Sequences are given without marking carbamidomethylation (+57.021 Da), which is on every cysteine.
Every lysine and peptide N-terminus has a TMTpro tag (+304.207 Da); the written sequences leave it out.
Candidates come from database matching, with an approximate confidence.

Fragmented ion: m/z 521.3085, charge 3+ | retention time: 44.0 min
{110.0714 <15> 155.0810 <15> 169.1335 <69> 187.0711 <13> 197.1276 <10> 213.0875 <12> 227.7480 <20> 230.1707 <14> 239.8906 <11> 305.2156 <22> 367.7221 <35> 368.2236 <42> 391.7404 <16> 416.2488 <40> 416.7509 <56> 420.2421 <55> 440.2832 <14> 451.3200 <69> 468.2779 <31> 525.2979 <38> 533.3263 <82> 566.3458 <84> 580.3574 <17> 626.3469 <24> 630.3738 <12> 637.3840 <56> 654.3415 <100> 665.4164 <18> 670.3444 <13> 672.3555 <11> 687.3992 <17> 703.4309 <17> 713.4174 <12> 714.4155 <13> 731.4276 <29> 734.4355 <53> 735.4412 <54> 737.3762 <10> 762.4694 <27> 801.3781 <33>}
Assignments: 451.3200 is y1, 580.3574 is y2, 637.3840 is y3, 734.4355 is y4, 367.7221 is y4²⁺, 416.2488 is y5²⁺, 420.2421 is b1, 533.3263 is b2, 630.3738 is b3, 731.4276 is b4, 713.4174 is b4-H2O, 703.4309 is a4, 305.2156 is whole tag
Peptide: DLPTPPGEK
Probability: 0.99
Mods: only the fixed ones; Chemical formula: C58[13C]14H118N12[15N]4O21; Theoretical neutral mass: 1560.9009 Da; Precursor mass error: +1.8 ppm; Intensity explained: 39%; Backbone bonds with an ion: 8 of 8; Protein: Valine--tRNA ligase (VARS1, P26640); Position in protein: 281-289; Protein's organism: Homo sapiens; Neutral mass: 1560.904 Da

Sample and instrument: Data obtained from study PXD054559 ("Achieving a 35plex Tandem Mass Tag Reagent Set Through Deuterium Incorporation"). Sample origin: Homo sapiens. The sample: material: cells. Digestion: trypsin. Frag. method: HCD.